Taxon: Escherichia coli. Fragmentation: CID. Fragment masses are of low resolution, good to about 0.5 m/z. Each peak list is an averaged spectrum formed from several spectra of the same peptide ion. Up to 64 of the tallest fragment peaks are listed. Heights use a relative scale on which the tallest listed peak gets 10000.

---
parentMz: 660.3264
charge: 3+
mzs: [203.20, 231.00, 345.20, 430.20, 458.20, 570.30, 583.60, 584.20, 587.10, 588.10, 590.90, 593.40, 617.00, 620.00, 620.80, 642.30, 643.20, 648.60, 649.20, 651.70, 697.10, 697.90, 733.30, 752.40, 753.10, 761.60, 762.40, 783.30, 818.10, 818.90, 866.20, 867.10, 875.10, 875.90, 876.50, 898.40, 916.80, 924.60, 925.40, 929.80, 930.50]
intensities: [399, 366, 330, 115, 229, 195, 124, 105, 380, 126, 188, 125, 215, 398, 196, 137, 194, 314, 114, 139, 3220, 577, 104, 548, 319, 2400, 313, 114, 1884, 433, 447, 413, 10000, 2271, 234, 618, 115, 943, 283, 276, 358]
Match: MVNLEPDMTISKNEMVK
Est. probability: 0.99
Chemical formula: C83H143N21O28S3
Theoretical neutral mass: 1977.9574 Da
Intensity explained: 70%
Bonds covered: 6 of 16
Protein match: Penicillin-binding protein 1B (mrcB, P02919)
Protein's organism: Escherichia coli
Order not fixed by the main ion series: D7-K17
Fragment annotation: a2 at 203.20, b2 at 231.00, b3 at 345.20, b4 at 458.20, b5 at 587.10, b5 iso1 at 588.10, y11^2 at 648.60, y12^2 at 697.10, y13-H2O^2 at 752.40, y13^2 at 761.60, y14^2 at 818.10, y15^2 at 875.10, y16^2 at 924.60